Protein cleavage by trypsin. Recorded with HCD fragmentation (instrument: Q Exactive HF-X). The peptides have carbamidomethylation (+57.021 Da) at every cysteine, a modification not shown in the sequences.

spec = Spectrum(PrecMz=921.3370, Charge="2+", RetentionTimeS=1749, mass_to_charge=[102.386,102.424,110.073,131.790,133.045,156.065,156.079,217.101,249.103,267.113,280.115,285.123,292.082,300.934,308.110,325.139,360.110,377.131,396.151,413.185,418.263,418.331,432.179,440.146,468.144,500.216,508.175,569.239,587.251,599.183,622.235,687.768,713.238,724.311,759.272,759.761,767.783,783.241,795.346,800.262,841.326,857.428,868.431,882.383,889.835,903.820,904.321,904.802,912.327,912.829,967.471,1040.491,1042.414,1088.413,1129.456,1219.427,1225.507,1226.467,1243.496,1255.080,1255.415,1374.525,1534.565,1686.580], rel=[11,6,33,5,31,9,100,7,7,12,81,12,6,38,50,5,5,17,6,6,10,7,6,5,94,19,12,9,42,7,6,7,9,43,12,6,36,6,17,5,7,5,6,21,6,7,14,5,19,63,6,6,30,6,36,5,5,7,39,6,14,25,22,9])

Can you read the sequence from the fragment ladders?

Precursor m/z 921.3370 at 2+ works out to 1840.659 Da neutral mass.

With water plus a proton (19.018) as the starting point, the y ladder from the C-terminus reads:
y1 156.079: +137.061 = H
y2 285.123: +129.044 = E
y3 413.185: +128.062 = Q
y4 500.216: +87.031 = S
y5 587.251: +87.035 = S
y6 724.311: +137.060 = H
y7 795.346: +71.035 = A
y8 882.383: +87.037 = S
y9 1042.414: +160.031 = C(+57.02)
y10 1129.456: +87.042 = S
y11 1243.496: +114.040 = N
y12 1374.525: +131.029 = M
y13 1534.565: +160.040 = C(+57.02)
From the final y ion to the whole peptide (MH+): 307.10 = a mass that would fit C(+57.02) + F

b series, read from the N-terminus, starting from a proton (1.007):
b2 308.110: +307.103 = a mass that would fit C(+57.02) + F
b3 468.144: +160.034 = C(+57.02)
b4 599.183: +131.039 = M
b5 713.238: +114.055 = N
b6 800.262: +87.024 = S
b 1255.415: +455.153 = an unread stretch
b 1686.580: +431.165 = an unread stretch
MH+ - H2O - last b ion: 137.08 = H

Putting the steps together: [307.103]CMNSCSAHSSQEH. This is not a full sequence.

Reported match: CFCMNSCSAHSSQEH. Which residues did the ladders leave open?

Gap 307.103 -> C[Carbamidomethyl]F (307.099)
The peptide's calculated mass is 1840.639 Da.

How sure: 99%
Ion assignments: 110.073 = H immonium | 133.045 = a1 | 156.079 = y1 | 267.113 = y2-18 | 280.115 = a2 | 285.123 = y2 | 292.082 = internal CM | 308.110 = b2 | 396.151 = y3-17 | 413.185 = y3 | 432.179 = internal SSQE | 440.146 = a3 | 468.144 = b3 | 500.216 = y4 | 569.239 = y5-18 | 587.251 = y5 | 599.183 = b4 | 687.768 = y12^2+ | 713.238 = b5 | 724.311 = y6 | 759.272 = y13-17^2+ | 767.783 = y13^2+ | 783.241 = b6-17 | 795.346 = y7 | 800.262 = b6 | 841.326 = y14^2+ | 882.383 = y8 | 912.327 = precursor-18^2+ | 912.829 = precursor-17^2+ | 1042.414 = y9 | 1129.456 = y10 | 1226.467 = y11-17 | 1243.496 = y11 | 1255.415 = b10 | 1374.525 = y12 | 1534.565 = y13 | 1686.580 = b14